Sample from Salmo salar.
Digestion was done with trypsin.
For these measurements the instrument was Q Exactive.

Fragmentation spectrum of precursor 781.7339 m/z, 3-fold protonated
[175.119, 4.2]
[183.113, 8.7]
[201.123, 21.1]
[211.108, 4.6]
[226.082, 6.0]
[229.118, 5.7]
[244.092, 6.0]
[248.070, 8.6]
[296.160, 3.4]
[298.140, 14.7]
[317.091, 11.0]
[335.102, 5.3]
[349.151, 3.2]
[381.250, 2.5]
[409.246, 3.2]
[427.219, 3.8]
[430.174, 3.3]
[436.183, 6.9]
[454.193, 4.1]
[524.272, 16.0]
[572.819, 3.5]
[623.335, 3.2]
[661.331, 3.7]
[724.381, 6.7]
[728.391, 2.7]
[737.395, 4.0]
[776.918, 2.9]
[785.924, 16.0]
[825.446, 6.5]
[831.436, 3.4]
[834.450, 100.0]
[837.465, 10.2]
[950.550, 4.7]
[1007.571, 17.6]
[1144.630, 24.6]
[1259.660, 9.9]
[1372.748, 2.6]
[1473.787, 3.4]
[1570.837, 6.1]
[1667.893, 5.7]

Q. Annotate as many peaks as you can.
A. 175.12 -> y1 | 623.34 -> y5 | 724.38 -> y6 | 837.47 -> y7 | 950.55 -> y8 | 1007.57 -> y9 | 1144.63 -> y10 | 572.82 -> y10^2+ | 1259.66 -> y11 | 1372.75 -> y12 | 1473.79 -> y13 | 737.40 -> y13^2+ | 1570.84 -> y14 | 785.92 -> y14^2+ | 1667.89 -> y15 | 834.45 -> y15^2+ | 229.12 -> b2 | 728.39 -> y13-H2O^2+ | 776.92 -> y14-H2O^2+ | 825.45 -> y15-H2O^2+ | 211.11 -> b2-H2O | 298.14 -> b3-H2O | 201.12 -> a2 | 248.07 -> internal SC[Carbamidomethyl] | 296.16 -> internal PPT | 317.09 -> internal SC[Carbamidomethyl]S-H2O | 335.10 -> internal SC[Carbamidomethyl]S | 409.25 -> internal IPPT | 427.22 -> internal PTID | 524.27 -> internal PPTID | 661.33 -> internal PPTIDH

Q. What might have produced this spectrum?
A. EVSC[Carbamidomethyl]SIPPTIDHGIITFAVMR
How sure: very high

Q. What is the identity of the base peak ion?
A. The ion y15^2+ gives the peak at m/z 834.450; it corresponds to the last 15 residues (PPTIDHGIITFAVMR), charge 2+.